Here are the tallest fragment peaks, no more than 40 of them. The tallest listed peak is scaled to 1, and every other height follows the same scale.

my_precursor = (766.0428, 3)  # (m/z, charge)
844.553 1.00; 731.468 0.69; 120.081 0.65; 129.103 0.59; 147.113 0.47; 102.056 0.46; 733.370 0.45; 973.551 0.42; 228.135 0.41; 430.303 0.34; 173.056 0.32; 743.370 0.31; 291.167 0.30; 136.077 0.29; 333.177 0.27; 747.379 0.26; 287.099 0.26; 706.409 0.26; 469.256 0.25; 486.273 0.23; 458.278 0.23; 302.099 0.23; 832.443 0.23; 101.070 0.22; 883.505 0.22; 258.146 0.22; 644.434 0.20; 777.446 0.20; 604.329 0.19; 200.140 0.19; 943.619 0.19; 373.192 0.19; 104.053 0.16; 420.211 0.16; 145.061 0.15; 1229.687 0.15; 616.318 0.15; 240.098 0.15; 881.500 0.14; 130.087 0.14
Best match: YPGWSQVEQQGMQAFLIGEK
Probability correct: 0.60
Neutral mass: 2295.107 Da
Fragment assignments:
  101.070 immonium Q
  102.056 immonium E
  104.053 immonium M
  120.081 immonium F
  129.103 y1-H2O
  130.087 y1-NH3
  136.077 immonium Y
  147.113 y1
  258.146 y2-H2O
  333.177 y3
  706.409 y6
  777.446 y7

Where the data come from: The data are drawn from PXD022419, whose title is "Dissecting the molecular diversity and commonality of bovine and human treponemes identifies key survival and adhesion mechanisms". Digestion protease: trypsin. The peptides were measured on Q Exactive.